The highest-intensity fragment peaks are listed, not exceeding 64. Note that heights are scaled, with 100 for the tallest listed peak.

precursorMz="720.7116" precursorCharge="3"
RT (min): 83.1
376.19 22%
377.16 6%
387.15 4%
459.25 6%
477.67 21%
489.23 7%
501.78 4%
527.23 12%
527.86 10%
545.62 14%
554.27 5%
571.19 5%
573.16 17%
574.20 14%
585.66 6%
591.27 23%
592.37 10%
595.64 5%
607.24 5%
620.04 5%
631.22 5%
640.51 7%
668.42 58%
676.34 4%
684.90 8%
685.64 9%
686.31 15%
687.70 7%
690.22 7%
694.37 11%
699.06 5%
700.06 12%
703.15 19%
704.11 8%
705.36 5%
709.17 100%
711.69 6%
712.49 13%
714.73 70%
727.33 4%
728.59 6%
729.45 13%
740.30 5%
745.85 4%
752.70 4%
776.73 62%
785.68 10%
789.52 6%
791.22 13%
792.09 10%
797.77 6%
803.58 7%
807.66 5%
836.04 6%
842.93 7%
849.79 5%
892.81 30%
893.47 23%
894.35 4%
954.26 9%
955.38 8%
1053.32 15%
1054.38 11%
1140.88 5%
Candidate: [+229.1629]-DDFIAYVSNDSLNTK[+229.1629]
Estimated probability: 0.99
Could also be: n/a
Modifications: a TMT 6/10/11-plex tag on the N-terminus and a TMT 6/10/11-plex tag on K15; Elemental formula: C90[13C]8H152N20[15N]2O32; Monoisotopic mass: 2159.1152 Da; Precursor mass error: -1.0 ppm; Cleavages seen: 5 of 14; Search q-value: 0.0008; Protein match: Kelch-like protein 29 (Klhl29, Q80T74); Location: 478-492; Observed mass: 2159.113 Da; Residues the ladder does not order: D1-F3, I4-Y6, S8-L12, N13-T14
Fragment annotation: y1 = 376.19, y3 = 591.27, y8(2+) = 554.27, b3 = 607.24, b6 = 954.26, b7 = 1053.32, b7(2+) = 527.23, b12(2+) = 785.68, b14(2+) = 892.81, y2-H2O = 459.25, y3-H2O = 573.16, y4-H2O = 686.31, y10(2+) or b10(2+) = 685.64, b5 or y5 = 791.22, precursor-H2O(3+) = 714.73, y1 13C = 377.16, y3 13C = 592.37, b7 13C = 1054.38

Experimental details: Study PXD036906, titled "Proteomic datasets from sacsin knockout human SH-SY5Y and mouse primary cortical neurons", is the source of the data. Species sampled: Mus musculus. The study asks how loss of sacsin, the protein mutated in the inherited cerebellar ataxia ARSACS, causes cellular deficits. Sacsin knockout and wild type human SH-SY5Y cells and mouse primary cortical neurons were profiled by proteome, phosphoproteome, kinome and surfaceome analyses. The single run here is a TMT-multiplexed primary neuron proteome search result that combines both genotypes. Protein cleavage by trypsin. The technique used to fragment the peptides was CID. The fragment scans are low resolution (about ±0.5 m/z).